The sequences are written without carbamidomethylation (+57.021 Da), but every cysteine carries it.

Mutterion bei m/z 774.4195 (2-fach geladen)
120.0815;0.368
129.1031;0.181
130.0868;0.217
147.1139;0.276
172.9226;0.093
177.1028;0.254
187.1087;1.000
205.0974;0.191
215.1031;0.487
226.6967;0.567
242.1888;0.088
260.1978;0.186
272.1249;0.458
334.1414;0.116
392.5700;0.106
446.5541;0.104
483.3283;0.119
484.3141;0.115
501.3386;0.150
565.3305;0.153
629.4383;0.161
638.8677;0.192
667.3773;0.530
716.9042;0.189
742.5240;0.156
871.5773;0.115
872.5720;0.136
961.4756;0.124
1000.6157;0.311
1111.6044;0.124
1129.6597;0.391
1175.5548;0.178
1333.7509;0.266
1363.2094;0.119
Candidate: DVGFEEELKQIIK
P(correct): 0.99
PTMs: none
Molecular formula: C70H114N16O23
Theoretical neutral mass: 1546.8243 Da
Backbone bonds with an ion: 12 of 12
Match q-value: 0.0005
Specificity: one end was not made by the enzyme
Residues whose order the peaks leave open: none
Fragment ions:
ion	m/z
immonium F	120.0815
y1-H2O	129.1031
y1-NH3	130.0868
y1	147.1139
internal GF-CO	177.1028
a2	187.1087
internal GF	205.0974
b2	215.1031
y2-H2O	242.1888
y2	260.1978
b3	272.1249
internal GFE	334.1414
y4-NH3	484.3141
y4	501.3386
y9++	565.3305
y5	629.4383
y10++	638.8677
y11++	667.3773
y12++	716.9042
y6	742.5240
y7	871.5773
y8	1000.6157
y9	1129.6597
b10	1175.5548
y11	1333.7509

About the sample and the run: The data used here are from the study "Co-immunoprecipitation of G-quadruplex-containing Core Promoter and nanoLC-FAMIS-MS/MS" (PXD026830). Biological source: Homo sapiens. The sample: strain: HEK293T; material: nuclear extract; extract: pull-down with biotinylated G4-containing core promoter DNA; treatment: vehicle (DMSO). Peptides were produced with trypsin as the protease. Precursors were fragmented using HCD; instrument: Orbitrap Exploris 480.